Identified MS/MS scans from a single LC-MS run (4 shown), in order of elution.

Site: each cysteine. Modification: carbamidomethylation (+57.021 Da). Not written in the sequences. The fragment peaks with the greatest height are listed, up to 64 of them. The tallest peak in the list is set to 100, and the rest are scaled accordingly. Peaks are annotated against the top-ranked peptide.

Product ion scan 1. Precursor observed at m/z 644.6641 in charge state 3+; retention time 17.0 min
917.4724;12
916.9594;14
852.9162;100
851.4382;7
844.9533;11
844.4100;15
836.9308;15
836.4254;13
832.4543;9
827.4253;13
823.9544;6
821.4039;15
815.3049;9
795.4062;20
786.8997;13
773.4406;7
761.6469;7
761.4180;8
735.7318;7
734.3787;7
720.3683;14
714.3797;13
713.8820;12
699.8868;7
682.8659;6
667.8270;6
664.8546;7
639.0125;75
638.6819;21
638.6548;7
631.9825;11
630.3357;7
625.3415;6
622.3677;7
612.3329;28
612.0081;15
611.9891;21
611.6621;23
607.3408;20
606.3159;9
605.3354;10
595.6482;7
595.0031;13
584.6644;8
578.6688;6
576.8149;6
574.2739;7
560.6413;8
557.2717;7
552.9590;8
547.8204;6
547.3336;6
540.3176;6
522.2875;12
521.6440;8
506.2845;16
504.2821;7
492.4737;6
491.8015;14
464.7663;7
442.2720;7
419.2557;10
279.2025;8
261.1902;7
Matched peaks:
605.34: y6+
720.37: y7+
821.40: y8+
667.83: y12++
795.41: y14++
852.92: y15++
916.96: y16++
442.27: b4+
491.80: b8++
713.88: b12++
836.43: b15++
786.90: y14-NH3++
844.41: y15-NH3++
827.43: b15-H2O++
638.65: prec-H2O+++
639.01: prec-NH3+++
714.38: b12++ iso1
836.93: b15++ iso1
917.47: y16++ iso1
Call: VKDVRWPTETDVSSAKN
Chance of being right: 99%
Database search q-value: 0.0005; Species: Homo sapiens; Observed mass: 1930.970 Da

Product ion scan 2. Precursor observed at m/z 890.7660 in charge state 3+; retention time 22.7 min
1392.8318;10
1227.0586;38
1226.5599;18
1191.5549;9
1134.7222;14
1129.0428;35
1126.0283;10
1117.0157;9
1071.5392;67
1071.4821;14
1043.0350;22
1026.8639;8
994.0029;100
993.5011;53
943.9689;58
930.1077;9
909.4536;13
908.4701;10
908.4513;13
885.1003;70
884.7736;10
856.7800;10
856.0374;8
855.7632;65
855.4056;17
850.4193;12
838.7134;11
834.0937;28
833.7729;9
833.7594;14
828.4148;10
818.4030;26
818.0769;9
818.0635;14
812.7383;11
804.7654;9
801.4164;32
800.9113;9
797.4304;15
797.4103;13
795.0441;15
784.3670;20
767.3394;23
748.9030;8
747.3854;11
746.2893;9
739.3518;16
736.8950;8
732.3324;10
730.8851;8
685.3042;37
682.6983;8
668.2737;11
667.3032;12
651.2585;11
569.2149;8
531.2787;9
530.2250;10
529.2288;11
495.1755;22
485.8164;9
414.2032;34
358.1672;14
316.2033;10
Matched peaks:
800.91: y14++
908.45: y16++
943.97: y17++
993.50: y18++
1043.04: y19++
1071.54: y20++
1129.04: y21++
685.30: b7+
784.37: b8+
855.41: b9+
747.39: b15++
1226.56: b23++
531.28: y5-H2O+
569.21: b6-NH3+
667.30: b7-H2O+
668.27: b7-NH3+
767.34: b8-NH3+
1117.02: b21-NH3++
884.77: prec-H2O+++
885.10: prec-NH3+++
414.20: REQ internal
530.23: DERE internal
994.00: y18++ iso1
1227.06: b23++ iso1
Call: GNNQDGVVASQPARVVDEREQMAIS
Chance of being right: 90%
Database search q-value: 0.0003; Species: Homo sapiens; Observed mass: 2669.276 Da

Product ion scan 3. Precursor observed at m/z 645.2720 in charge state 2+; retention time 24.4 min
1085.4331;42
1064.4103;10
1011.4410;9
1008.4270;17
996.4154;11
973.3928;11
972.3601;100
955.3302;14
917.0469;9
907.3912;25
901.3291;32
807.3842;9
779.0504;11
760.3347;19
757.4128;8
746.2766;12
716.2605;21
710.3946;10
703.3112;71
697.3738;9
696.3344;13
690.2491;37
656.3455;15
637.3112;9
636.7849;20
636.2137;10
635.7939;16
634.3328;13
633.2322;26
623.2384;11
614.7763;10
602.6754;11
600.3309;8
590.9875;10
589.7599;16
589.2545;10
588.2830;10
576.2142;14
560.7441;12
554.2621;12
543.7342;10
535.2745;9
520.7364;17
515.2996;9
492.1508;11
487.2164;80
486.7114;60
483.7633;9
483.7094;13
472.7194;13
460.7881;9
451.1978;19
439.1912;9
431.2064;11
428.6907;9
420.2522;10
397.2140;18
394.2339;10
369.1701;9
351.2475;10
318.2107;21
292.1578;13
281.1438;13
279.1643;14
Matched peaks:
588.28: b6+
703.31: b7+
760.33: b8+
Call: RSAGTDDGFTDF via the M+1 peak
Chance of being right: 90%
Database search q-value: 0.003; Species: Homo sapiens; Observed mass: 1288.529 Da (M+1 peak)

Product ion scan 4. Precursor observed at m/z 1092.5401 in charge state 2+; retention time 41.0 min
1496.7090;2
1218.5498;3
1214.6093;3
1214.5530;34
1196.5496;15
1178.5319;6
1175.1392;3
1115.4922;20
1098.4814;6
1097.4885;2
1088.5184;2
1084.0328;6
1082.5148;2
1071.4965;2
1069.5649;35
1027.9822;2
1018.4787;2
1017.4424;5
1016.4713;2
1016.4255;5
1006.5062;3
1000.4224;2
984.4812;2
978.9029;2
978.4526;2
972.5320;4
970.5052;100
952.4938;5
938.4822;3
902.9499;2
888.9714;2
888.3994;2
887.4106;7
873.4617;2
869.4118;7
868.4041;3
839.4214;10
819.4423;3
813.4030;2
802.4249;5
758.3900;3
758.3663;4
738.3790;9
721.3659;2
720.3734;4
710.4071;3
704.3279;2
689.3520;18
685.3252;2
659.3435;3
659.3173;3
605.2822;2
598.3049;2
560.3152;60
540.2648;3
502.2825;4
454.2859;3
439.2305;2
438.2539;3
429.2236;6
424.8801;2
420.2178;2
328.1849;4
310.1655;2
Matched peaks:
689.35: y6+
802.42: y7+
873.46: y8+
970.51: y9+
1069.56: y10+
758.37: b7+
887.41: b8+
1016.43: b9+
1115.49: b10+
1214.55: b11+
952.49: y9-H2O+
869.41: b8-H2O+
1097.49: b10-H2O+
1196.55: b11-H2O+
1084.03: prec-NH3++
328.18: EVV internal
888.40: b8+ iso1
1017.44: b9+ iso1
Call: TTEPTEVEEVVPALEPTETL
Chance of being right: 90%
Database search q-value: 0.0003; Species: Homo sapiens; Observed mass: 2183.066 Da

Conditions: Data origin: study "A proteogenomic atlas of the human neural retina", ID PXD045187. Sample origin: Homo sapiens. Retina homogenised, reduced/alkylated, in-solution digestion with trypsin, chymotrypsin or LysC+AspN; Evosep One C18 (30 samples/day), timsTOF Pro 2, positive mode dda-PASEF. Recorded for this sample: material: neural retina; clinical group: healthy (no visual impairment). The digestion used chymotrypsin. These spectra were measured on timsTOF Pro 2.